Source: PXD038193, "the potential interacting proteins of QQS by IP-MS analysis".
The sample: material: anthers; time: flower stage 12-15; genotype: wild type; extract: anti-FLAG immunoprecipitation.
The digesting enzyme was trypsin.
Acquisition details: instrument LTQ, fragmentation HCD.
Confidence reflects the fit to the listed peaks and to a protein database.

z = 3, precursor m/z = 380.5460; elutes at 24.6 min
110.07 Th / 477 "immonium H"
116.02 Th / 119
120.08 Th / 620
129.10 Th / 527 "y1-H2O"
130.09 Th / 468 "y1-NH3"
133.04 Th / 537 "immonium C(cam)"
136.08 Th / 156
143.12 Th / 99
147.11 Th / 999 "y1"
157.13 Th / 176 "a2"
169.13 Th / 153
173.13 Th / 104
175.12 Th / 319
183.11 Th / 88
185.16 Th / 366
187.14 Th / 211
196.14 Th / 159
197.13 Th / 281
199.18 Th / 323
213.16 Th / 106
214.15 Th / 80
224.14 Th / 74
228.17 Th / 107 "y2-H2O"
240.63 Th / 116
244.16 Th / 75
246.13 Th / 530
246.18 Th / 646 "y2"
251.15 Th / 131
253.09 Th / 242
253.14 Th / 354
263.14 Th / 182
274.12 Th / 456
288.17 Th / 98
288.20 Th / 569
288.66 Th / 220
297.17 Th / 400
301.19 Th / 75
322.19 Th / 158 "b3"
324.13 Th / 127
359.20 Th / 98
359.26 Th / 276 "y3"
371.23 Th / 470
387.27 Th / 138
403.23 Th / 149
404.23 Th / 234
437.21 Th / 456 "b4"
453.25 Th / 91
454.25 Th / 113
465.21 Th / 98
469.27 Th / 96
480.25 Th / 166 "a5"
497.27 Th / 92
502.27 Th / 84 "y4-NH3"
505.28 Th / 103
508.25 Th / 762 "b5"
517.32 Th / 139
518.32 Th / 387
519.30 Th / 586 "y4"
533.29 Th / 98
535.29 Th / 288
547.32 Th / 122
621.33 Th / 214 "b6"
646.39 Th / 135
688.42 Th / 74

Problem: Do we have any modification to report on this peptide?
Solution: Yes, the peptide is modified: carbamidomethylation on C7.

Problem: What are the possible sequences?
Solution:
  ALHDALC[+57.0215]IVK (99%)

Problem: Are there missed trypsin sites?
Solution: Count: 0.

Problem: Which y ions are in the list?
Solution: y1, y2, y3 and y4.

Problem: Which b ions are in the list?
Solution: b3, b4, b5 and b6.

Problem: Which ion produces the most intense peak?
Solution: m/z 147.11 is labelled y1, which refers to the last residue (K), charge 1+.